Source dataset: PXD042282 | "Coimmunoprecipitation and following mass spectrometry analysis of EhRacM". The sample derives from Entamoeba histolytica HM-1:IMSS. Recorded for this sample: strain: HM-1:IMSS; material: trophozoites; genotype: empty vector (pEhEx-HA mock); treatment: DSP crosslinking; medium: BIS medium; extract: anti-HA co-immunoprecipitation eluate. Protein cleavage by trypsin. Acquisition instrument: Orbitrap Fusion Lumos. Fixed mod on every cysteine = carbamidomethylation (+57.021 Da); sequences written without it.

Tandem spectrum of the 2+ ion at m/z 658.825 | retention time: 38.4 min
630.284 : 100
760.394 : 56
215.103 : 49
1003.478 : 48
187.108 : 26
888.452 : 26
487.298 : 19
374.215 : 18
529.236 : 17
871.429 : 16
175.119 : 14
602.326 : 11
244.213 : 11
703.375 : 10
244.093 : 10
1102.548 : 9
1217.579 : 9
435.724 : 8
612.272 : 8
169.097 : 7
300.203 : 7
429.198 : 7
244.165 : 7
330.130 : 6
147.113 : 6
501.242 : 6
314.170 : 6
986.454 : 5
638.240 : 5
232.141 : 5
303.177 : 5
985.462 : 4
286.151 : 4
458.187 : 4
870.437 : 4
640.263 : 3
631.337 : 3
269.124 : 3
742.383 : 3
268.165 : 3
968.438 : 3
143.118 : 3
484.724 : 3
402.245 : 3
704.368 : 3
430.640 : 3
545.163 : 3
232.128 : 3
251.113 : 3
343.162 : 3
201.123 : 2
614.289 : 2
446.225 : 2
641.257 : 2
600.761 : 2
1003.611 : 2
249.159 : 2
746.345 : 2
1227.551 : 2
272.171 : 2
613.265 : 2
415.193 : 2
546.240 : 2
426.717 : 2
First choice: VDVDQGTDIAQR
Match confidence: confident, 99%
Other candidates: none found
Modified residues: none; Explained intensity: 60%; Protein: Thioredoxin, putative (EHI_042900, C4M658); Order taken from the database: none
Fragment assignments:
630.284 : 100 unassigned
760.394 : 56 y7
215.103 : 49 b2
1003.478 : 48 y9
187.108 : 26 a2
888.452 : 26 y8
487.298 : 19 y4
374.215 : 18 y3
529.236 : 17 unassigned
871.429 : 16 y8-NH3
175.119 : 14 y1
602.326 : 11 y5
244.213 : 11 unassigned
703.375 : 10 y6
244.093 : 10 internal-DQ
1102.548 : 9 y10
1217.579 : 9 y11
435.724 : 8 y8-H2O++
612.272 : 8 unassigned
169.097 : 7 unassigned
300.203 : 7 unassigned
429.198 : 7 b4
244.165 : 7 unassigned
330.130 : 6 internal-DVD
147.113 : 6 unassigned
501.242 : 6 unassigned
314.170 : 6 b3
986.454 : 5 y9-NH3
638.240 : 5 unassigned
232.141 : 5 unassigned
303.177 : 5 y2
985.462 : 4 y9-H2O
286.151 : 4 y2-NH3
458.187 : 4 internal-DVDQ
870.437 : 4 y8-H2O
640.263 : 3 unassigned
631.337 : 3 unassigned
269.124 : 3 unassigned
742.383 : 3 y7-H2O
268.165 : 3 unassigned
968.438 : 3 unassigned
143.118 : 3 unassigned
484.724 : 3 unassigned
402.245 : 3 unassigned
704.368 : 3 unassigned
430.640 : 3 unassigned
545.163 : 3 unassigned
232.128 : 3 unassigned
251.113 : 3 unassigned
343.162 : 3 internal-VDQ
201.123 : 2 unassigned
614.289 : 2 unassigned
446.225 : 2 unassigned
641.257 : 2 unassigned
600.761 : 2 unassigned
1003.611 : 2 unassigned
249.159 : 2 unassigned
746.345 : 2 unassigned
1227.551 : 2 unassigned
272.171 : 2 unassigned
613.265 : 2 unassigned
415.193 : 2 unassigned
546.240 : 2 unassigned
426.717 : 2 unassigned